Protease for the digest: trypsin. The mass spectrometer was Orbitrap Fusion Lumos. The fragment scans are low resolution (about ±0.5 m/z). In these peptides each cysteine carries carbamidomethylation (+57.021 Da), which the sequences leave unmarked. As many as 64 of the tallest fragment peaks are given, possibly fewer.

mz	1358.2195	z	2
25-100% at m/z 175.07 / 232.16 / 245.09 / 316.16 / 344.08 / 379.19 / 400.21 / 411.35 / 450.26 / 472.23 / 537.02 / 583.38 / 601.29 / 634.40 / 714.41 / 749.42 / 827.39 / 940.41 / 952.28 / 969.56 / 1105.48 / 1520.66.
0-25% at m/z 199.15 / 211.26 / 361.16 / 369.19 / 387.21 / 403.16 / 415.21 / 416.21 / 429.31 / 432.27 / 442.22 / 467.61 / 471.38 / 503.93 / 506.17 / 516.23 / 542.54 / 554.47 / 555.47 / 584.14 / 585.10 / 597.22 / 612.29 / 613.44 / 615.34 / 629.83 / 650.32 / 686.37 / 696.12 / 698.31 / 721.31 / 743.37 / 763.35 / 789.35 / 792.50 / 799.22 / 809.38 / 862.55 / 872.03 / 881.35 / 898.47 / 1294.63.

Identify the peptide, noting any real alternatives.
#1 ILPM[+15.9949]VQEILAASGASLNEIDALAFGR - 99%

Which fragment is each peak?
634.40	y6
827.39	b7
450.26	y4
940.41	b8
379.19	y3
232.16	y2
1520.66	y15
1105.48	y10
749.42	y7
175.07	y1
698.31	b6
199.15	a2
862.55	y8
361.16	y3-H2O
432.27	y4-H2O
809.38	b7-H2O
471.38	b4